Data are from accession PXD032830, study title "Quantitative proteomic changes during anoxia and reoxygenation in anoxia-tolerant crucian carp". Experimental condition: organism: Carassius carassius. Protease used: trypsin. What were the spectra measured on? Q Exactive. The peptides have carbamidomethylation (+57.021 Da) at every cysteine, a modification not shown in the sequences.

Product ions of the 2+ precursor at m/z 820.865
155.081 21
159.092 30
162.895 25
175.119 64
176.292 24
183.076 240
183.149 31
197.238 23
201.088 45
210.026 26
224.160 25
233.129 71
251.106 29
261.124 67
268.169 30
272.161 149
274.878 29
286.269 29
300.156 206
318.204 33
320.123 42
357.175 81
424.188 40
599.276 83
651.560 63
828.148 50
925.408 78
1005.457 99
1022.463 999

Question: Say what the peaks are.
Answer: 175.119 is y1; 599.276 is y5; 925.408 is y7; 1022.463 is y8; 201.088 is b2; 300.156 is b3; 357.175 is b4; 183.076 is b2-H2O; 272.161 is a3; 233.129 is int. PY-CO; 261.124 is int. PY; 320.123 is int. GFD; 424.188 is int. PYY

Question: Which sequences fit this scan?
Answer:
  [Acetyl]-SAVGFDPYYSSSYR, very strong, 99%

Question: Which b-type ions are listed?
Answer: b2, b3 and b4.

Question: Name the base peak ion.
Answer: The ion y8 accounts for m/z 1022.463: the last 8 residues (PYYSSSYR), charge 1+.

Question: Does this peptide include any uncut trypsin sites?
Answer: Missed sites: 0.

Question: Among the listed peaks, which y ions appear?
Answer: y1, y5, y7 and y8.